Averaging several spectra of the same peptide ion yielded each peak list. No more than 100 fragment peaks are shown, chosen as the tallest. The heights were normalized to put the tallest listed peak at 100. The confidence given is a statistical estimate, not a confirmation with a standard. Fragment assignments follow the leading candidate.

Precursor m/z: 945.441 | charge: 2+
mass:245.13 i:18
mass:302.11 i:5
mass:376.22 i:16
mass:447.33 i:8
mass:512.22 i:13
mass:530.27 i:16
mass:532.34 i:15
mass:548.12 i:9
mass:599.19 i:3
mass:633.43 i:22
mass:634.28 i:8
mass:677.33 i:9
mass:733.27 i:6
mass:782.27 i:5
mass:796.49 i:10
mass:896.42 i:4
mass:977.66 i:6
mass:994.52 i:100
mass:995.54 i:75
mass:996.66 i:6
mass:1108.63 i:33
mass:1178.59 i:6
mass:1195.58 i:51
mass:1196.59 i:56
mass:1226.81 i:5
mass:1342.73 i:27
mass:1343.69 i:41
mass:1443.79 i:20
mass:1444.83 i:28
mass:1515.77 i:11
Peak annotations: [(245.13, "b2"), (376.22, "b3"), (447.33, "b4"), (530.27, "b5-H2O"), (532.34, "y4"), (548.12, "b5"), (633.43, "y5"), (634.28, "y5 iso1"), (677.33, "b6-H2O"), (782.27, "b7"), (796.49, "y6"), (896.42, "b8"), (977.66, "y8-NH3"), (994.52, "y8"), (995.54, "y8 iso1"), (1108.63, "y9"), (1178.59, "y10-NH3"), (1195.58, "y10"), (1342.73, "y11"), (1443.79, "y12")]
Peptide call: EDMATFSNPTYTLPFR, probability 0.99
Modified residues: none
Molecular formula: C85H124N20O27S
Calculated monoisotopic mass: 1888.8665 Da
Intensity explained: 73%
Species: Escherichia coli
Order taken from the database: E1-D2, P9-T10, L13-R16

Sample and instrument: Taxon: Escherichia coli. Fragmentation mode: HCD. MS2 resolution: low (0.5 m/z tolerance).